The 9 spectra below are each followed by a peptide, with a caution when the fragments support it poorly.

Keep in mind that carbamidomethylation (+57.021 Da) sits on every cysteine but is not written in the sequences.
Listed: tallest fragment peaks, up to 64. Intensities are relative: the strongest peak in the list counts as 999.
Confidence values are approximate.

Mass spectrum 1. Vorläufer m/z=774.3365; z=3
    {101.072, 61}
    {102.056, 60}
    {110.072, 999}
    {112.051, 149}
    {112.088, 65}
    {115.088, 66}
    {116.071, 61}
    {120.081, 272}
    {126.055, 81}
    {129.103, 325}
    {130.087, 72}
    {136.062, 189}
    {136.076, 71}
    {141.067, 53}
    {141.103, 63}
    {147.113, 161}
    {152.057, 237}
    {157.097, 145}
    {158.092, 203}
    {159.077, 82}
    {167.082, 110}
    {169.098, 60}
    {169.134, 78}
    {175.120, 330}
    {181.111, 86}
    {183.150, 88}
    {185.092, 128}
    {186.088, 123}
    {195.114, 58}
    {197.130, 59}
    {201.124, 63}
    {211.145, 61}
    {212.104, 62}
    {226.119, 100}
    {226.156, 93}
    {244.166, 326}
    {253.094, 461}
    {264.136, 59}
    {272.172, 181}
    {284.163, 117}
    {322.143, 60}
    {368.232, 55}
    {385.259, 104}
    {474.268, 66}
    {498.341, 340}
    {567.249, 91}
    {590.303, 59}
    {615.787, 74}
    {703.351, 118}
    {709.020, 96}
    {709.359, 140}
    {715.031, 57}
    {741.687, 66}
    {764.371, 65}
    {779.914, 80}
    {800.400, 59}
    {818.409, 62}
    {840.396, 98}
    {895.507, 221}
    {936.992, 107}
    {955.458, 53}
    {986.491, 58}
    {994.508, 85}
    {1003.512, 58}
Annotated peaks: 175.120 is y1 +R; 385.259 is y3 +PL; 498.341 is y4 +L; 895.507 is y8; 253.094 is b2 +HD; 567.249 is b5 +SNI; 158.092 is y1-NH3; 368.232 is y3-NH3; 741.687 is precursor-H3PO4+++; 110.072 is H immonium; 112.088 is R-NH3 immonium
Likeliest peptide: HDSNIPRSNT[Phospho]GS[Phospho]PANDLPLR [tentative, 40%]; else HDSNIPRS[Phospho]NTGS[Phospho]PANDLPLR [speculative, 30%]; else HDSNIPRS[Phospho]NT[Phospho]GSPANDLPLR [speculative, 5%]; else HDS[Phospho]NIPRSNTGS[Phospho]PANDLPLR [speculative, 5%]; else other [speculative, 20%]

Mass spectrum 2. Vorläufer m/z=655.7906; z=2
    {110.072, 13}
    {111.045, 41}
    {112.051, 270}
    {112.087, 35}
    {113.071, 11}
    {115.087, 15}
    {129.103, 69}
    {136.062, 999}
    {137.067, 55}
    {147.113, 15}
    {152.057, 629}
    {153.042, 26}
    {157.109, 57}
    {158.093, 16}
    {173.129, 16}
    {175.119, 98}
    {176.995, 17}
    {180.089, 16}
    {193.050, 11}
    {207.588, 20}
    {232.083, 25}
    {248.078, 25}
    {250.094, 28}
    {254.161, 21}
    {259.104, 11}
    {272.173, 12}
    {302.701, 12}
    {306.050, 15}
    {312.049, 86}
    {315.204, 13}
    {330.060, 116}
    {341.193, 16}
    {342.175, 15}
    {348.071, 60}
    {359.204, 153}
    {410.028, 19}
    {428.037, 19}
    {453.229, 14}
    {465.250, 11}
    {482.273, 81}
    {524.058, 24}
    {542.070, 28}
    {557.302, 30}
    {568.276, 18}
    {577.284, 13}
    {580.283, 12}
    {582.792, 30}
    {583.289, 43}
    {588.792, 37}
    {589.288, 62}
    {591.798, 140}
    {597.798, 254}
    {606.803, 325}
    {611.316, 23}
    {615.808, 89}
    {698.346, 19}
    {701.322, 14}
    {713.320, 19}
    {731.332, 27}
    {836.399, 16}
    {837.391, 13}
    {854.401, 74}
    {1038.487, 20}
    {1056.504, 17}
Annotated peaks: 175.119 is y1 +R; 359.204 is y3 +PS; 254.161 is b2 +RP; 482.273 is b4 +LD; 611.316 is b5 +E; 698.346 is b6 +S; 157.109 is y1-H2O; 158.093 is y1-NH3; 341.193 is y3-H2O; 342.175 is y3-NH3; 731.332 is y7-H3PO4; 1056.504 is y10-H3PO4; 465.250 is b4-NH3; 854.401 is b8-H3PO4; 1038.487 is b10-H3PO4; 606.803 is precursor-H3PO4++; 112.087 is R-NH3 immonium
Likeliest peptide: RPLDESSS[Phospho]PSR [good, 85%]; else RPLDESS[Phospho]SPSR [speculative, 10%]

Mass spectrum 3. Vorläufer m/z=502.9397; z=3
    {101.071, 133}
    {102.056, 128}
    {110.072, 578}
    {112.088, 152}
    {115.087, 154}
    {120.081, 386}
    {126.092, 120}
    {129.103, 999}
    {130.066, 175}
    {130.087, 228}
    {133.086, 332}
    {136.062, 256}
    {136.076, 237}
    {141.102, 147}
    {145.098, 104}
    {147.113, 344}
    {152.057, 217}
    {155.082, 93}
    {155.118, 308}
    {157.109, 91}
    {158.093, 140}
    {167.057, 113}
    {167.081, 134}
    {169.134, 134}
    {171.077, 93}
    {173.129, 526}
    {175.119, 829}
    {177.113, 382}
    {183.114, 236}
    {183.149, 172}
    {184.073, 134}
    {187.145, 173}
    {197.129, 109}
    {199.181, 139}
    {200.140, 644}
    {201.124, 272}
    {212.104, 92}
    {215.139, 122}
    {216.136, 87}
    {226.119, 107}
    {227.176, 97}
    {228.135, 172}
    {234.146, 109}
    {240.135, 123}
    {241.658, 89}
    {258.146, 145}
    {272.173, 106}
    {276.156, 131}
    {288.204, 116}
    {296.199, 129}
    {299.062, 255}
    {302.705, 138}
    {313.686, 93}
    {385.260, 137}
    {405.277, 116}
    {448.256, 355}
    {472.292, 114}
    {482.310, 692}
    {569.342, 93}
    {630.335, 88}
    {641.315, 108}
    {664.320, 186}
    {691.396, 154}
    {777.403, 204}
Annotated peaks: 175.119 is y1 +R; 288.204 is y2 +L; 385.260 is y3 +P; 482.310 is y4 +P; 241.658 is y4++; 157.109 is y1-H2O; 158.093 is y1-NH3; 120.081 is b2-NH3++; 313.686 is b6-H3PO4++; 112.088 is R-NH3 immonium
Likeliest peptide: RVSSIT[Phospho]STIPPLR [tentative, 55%]; else RVSS[Phospho]ITSTIPPLR [speculative, 10%]; else RVSSITS[Phospho]TIPPLR [speculative, 10%]; else RVS[Phospho]SITSTIPPLR [speculative, 10%]; else other [speculative, 15%]

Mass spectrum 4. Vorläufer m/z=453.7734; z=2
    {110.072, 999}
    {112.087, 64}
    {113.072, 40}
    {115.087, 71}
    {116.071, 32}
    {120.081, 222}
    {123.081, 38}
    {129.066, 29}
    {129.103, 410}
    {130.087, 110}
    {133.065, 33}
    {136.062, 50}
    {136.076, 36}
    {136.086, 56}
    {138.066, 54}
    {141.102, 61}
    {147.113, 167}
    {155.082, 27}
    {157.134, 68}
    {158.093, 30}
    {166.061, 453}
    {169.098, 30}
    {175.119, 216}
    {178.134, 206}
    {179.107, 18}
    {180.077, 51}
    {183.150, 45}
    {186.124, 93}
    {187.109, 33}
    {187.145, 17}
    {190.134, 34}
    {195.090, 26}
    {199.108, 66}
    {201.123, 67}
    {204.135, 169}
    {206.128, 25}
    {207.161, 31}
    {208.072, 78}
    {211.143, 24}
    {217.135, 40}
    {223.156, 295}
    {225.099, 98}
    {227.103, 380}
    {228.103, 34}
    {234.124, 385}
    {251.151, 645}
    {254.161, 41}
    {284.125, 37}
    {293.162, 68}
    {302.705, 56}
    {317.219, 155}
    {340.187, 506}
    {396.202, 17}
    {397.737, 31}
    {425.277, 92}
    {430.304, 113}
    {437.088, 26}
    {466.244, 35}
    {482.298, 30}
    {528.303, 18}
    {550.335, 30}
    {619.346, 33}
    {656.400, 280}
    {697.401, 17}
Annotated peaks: 147.113 is y1 +K; 204.135 is y2 +G; 317.219 is y3 +L; 430.304 is y4 +L; 656.400 is y6 +PE; 251.151 is b2 +LH; 129.103 is y1-H2O; 130.087 is y1-NH3; 186.124 is y2-H2O; 187.109 is y2-NH3; 223.156 is a2; 340.187 is PEL internal; 110.072 is H immonium
Likeliest peptide: LHPELLGK [firm, 99%]

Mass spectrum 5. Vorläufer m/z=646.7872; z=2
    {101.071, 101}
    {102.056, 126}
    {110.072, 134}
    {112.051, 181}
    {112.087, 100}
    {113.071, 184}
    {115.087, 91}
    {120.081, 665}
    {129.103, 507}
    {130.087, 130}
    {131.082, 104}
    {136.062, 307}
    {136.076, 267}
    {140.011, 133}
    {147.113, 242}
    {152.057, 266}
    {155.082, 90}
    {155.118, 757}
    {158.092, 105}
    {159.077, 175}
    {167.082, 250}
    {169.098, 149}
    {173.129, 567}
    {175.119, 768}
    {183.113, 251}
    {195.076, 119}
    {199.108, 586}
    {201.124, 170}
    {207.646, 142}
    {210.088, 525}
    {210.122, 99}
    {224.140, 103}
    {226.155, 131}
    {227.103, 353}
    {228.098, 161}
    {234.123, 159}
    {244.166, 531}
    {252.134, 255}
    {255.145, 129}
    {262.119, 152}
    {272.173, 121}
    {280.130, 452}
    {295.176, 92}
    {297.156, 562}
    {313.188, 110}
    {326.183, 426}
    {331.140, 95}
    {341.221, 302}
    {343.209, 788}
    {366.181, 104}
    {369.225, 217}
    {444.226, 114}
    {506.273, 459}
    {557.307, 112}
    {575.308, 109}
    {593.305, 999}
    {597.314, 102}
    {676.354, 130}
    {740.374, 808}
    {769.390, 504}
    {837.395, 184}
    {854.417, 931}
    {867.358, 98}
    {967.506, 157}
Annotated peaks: 175.119 is y1 +R; 343.209 is y3 +PA; 506.273 is y4 +Y; 593.305 is y5 +S; 297.156 is y5++; 740.374 is y6 +F; 854.417 is y7 +N; 967.506 is y8 +I; 159.077 is b2 +AS; 158.092 is y1-NH3; 326.183 is y3-NH3; 837.395 is y7-NH3; 228.098 is b3-H3PO4; 131.082 is a2; 169.098 is PA internal; 234.123 is NF-CO internal; 262.119 is NF internal; 112.087 is R-NH3 immonium; 120.081 is F immonium; 136.076 is Y immonium
Likeliest peptide: ASS[Phospho]INFSYPAR [good, 85%]; else AS[Phospho]SINFSYPAR [speculative, 15%]

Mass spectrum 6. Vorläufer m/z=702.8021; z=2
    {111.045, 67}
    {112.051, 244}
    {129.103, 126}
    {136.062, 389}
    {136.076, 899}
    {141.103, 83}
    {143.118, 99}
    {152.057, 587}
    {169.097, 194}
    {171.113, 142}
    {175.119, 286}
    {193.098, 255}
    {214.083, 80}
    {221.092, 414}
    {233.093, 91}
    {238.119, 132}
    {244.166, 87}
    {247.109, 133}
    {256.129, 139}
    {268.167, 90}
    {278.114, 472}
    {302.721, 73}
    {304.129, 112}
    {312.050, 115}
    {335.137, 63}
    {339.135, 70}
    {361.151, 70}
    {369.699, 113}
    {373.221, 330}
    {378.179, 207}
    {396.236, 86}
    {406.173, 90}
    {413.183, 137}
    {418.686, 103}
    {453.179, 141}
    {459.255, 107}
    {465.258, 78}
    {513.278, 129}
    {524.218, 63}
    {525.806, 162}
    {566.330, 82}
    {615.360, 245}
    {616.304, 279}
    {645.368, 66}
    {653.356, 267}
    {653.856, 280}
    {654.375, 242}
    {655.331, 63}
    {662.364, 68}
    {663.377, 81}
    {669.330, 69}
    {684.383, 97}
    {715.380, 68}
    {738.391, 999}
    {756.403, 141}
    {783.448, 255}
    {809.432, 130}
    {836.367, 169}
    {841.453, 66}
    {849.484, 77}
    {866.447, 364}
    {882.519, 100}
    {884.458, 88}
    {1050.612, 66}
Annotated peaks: 175.119 is y1 +R; 373.221 is y3 +PT; 836.367 is y7; 418.686 is y7++; 221.092 is b2 +YG; 278.114 is b3 +G; 513.278 is y5-H3PO4; 361.151 is y6-H2O++; 738.391 is y7-H3PO4; 369.699 is y7-H3PO4++; 809.432 is y8-H3PO4; 866.447 is y9-H3PO4; 193.098 is a2; 141.103 is AP-CO internal; 169.097 is AP internal; 335.137 is GGYG internal; 136.076 is Y immonium
Likeliest peptide: YGGYGAPQAS[Phospho]PTR [firm, 98%]

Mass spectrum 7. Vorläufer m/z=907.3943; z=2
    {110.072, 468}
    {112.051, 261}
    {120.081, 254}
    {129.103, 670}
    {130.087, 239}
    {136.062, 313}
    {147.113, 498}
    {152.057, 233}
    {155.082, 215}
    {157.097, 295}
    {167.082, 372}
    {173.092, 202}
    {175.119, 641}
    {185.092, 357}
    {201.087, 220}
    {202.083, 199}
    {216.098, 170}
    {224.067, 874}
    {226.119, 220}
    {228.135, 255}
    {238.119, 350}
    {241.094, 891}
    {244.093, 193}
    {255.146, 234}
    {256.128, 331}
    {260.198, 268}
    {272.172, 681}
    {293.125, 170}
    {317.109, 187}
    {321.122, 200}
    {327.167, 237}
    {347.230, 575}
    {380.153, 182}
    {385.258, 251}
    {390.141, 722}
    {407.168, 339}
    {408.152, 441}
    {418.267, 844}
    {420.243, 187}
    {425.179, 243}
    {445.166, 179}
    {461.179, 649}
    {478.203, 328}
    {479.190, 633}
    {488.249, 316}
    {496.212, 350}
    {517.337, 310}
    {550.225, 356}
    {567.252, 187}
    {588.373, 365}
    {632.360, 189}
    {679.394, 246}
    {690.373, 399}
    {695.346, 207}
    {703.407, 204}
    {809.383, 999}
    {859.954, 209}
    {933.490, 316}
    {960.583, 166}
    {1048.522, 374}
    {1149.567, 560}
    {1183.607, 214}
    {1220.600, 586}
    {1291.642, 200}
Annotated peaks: 147.113 is y1 +K; 260.198 is y2 +L; 347.230 is y3 +S; 418.267 is y4 +A; 517.337 is y5 +V; 588.373 is y6 +A; 703.407 is y7 +D; 933.490 is y9 +TE; 1048.522 is y10 +D; 1149.567 is y11 +T; 1220.600 is y12 +A; 1291.642 is y13 +A; 202.083 is b2 +SN; 129.103 is y1-H2O; 130.087 is y1-NH3; 241.094 is b3-H2O; 425.179 is b5-H3PO4; 496.212 is b6-H3PO4; 567.252 is b7-H3PO4
Likeliest peptide: SNGPS[Phospho]AATDTEDAVASLK [tentative, 55%]; else S[Phospho]NGPSAATDTEDAVASLK [tentative, 45%]

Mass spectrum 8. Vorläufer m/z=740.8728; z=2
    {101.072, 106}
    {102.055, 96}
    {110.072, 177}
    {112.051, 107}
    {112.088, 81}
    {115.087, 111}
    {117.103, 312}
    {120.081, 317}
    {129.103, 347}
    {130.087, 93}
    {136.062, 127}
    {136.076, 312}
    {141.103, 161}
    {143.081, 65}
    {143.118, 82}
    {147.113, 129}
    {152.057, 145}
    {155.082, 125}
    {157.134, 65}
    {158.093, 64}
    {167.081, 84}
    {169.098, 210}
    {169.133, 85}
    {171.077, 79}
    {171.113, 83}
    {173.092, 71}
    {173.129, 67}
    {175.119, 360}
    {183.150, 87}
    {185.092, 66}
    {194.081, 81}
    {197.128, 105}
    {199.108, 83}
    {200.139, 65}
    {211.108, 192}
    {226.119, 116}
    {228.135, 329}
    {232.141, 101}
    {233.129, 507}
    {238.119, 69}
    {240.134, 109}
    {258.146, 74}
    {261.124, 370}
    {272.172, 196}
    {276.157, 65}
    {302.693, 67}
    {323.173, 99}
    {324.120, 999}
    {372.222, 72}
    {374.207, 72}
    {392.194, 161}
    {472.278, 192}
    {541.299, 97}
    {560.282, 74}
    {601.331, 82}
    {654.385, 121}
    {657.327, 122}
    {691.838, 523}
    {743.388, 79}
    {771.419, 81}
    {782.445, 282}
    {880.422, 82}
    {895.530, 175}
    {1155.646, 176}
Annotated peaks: 147.113 is y1 +K; 276.157 is y2 +E; 472.278 is y4 +PV; 880.422 is y8; 228.135 is b2 +VQ; 601.331 is b5 +PYL; 129.103 is y1-H2O; 130.087 is y1-NH3; 258.146 is y2-H2O; 541.299 is y5-H3PO4; 654.385 is y6-H3PO4; 782.445 is y8-H3PO4; 895.530 is y9-H3PO4; 1155.646 is y11-H3PO4; 211.108 is b2-NH3; 200.139 is a2; 374.207 is PYL internal; 101.072 is Q immonium; 102.055 is E immonium; 136.076 is Y immonium
Likeliest peptide: VQPYLGALS[Phospho]PVEK [firm, 99%]

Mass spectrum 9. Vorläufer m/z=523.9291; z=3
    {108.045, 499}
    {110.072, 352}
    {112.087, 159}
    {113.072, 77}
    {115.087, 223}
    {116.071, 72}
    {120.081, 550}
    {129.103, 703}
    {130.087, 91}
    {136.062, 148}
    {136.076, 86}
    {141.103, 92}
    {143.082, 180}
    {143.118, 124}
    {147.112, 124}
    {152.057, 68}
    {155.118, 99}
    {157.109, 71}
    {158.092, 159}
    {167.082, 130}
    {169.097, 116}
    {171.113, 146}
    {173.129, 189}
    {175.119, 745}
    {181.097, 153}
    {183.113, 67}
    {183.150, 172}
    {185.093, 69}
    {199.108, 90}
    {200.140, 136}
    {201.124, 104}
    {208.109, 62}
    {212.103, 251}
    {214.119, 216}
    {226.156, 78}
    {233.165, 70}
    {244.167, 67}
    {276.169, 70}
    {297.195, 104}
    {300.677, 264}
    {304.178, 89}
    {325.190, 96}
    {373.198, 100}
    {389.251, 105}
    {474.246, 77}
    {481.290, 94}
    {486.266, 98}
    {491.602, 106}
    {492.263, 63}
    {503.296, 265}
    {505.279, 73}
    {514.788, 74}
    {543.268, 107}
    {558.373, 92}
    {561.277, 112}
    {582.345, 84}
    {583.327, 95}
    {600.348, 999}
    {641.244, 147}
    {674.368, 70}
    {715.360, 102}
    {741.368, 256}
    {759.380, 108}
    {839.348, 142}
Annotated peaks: 175.119 is y1 +R; 276.169 is y2 +T; 389.251 is y3 +L; 503.296 is y4 +N; 600.348 is y5 +P; 300.677 is y5++; 304.178 is b2 +RF; 492.263 is b4 +ST; 157.109 is y1-H2O; 158.092 is y1-NH3; 486.266 is y4-NH3; 582.345 is y5-H2O; 583.327 is y5-NH3; 373.198 is b3-H2O; 474.246 is b4-H2O; 561.277 is b5-H3PO4; 641.244 is b5-H2O; 759.380 is b7-H3PO4; 839.348 is b7-H2O; 325.190 is LPN internal; 112.087 is R-NH3 immonium; 120.081 is F immonium
Likeliest peptide: RFSTS[Phospho]PTLPNLTR [fair, 75%]; else RFS[Phospho]TSPTLPNLTR [speculative, 20%]

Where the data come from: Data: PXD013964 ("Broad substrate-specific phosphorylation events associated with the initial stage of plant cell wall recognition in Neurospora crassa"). The biological material was derived from Neurospora crassa. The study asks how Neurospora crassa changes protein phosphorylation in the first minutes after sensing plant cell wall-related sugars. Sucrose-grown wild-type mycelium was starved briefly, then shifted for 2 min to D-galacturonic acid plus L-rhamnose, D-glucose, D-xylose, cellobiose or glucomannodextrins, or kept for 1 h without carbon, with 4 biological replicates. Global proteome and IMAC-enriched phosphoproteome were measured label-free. The peptides come from proteins digested with trypsin. Acquired on Q Exactive.